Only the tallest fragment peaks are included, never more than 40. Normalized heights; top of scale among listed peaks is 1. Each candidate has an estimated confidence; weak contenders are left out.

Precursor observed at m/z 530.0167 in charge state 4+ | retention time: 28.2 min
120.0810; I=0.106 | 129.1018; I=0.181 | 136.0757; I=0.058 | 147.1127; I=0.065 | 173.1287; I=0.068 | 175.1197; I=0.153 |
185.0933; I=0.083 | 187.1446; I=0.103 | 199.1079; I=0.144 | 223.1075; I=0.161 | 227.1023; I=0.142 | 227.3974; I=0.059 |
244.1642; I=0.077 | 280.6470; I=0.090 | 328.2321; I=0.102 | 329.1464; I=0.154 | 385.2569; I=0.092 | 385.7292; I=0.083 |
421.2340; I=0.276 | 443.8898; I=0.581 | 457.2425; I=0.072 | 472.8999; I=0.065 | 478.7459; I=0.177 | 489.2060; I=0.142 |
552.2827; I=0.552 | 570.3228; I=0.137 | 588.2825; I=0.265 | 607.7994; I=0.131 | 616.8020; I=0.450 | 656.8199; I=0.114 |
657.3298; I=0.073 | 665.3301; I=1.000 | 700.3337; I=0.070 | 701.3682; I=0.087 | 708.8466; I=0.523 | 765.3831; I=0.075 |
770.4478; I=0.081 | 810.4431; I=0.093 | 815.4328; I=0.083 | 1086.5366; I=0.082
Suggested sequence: MKNDVISPEFDENGRPLR - high
Modifications: none | Elemental formula: C90H145N27O30S | Calculated monoisotopic mass: 2116.0371 Da | Share of listed intensity explained: 79% | Cleavages seen: 10 of 17 | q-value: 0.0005 | From protein: tRNA (guanine-N(7)-)-methyltransferase (trmB, P0A8I6) | Residues: 1-18 | Residues whose order the peaks leave open: M1-D4, E12-R15, P16-L17
Labelled peaks: 175.12 [y1], 385.26 [y3], 421.23 [y7++], 478.75 [y8++], 552.28 [y9++], 616.80 [y10++], 665.33 [y11++], 443.89 [y11+++], 708.85 [y12++], 472.90 [y12+++], 765.38 [y13++], 489.21 [b4], 588.28 [b5], 701.37 [b6], 1086.54 [y9-NH3], 607.80 [y10-H2O++], 656.82 [y11-NH3++], 700.33 [y12-NH3++], 185.09 [SP internal], 199.11 [PE-CO internal], 227.10 [PE internal], 329.15 [NDV internal], 457.24 [KNDV internal], 120.08 [immonium F]

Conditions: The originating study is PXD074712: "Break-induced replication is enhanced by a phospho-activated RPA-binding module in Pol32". Species in the dataset: Escherichia coli and Saccharomyces cerevisiae. Sample details: material: recombinant Trx-Pol32 RBM (aa 248-264) fusion protein expressed in E. coli; treatment: in vitro kinase reaction with TAP-tagged Cka2. The protease here was trypsin. Instrument used: Orbitrap Exploris 480. Fragmentation used: HCD.